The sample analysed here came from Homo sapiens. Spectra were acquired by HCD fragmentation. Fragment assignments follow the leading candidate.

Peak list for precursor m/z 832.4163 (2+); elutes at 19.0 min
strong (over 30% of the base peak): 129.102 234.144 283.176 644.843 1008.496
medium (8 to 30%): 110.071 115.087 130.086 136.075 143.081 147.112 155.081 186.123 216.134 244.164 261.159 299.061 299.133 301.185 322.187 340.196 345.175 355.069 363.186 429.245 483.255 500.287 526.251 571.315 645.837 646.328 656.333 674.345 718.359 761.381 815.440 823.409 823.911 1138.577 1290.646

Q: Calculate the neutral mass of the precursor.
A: 1662.818 Da, from (m/z − 1.00728) × 2.

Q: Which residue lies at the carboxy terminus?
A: K = lysine.

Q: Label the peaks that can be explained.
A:
a2	115.087
y1-18	129.102
y1-17	130.086
immonium Y	136.075
b2	143.081
y1	147.112
internal-GP	155.081
internal-GK	186.123
y2-18	216.134
y2	234.144
internal-PGK	283.176
b4-18	299.133
internal-GPGK	340.196
y3-18	345.175
y3	363.186
internal-PSGLQ	483.255
y4	526.251
y12(2+)	645.837
b8	656.333
y13(2+)	674.345
y15(2+)	761.381
precursor-18(2+)	823.409
precursor-17(2+)	823.911
y9	1008.496
b13	1138.577
y12	1290.646

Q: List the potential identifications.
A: AASSGPGKPSGLQYESK
Estimated confidence: 0.99

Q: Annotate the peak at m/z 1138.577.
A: m/z 1138.577 is assigned as b13, that is, the first 13 residues (AASSGPGKPSGLQ), charge 1+.

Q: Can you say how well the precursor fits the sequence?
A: Calculation gives m/z 832.4179, hence an error of -2.0 ppm.

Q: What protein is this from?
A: BRD4-interacting chromatin-remodeling complex-associated protein (BICRA, Q9NZM4), residues 1050 to 1066.

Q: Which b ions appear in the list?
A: b2, b8 and b13.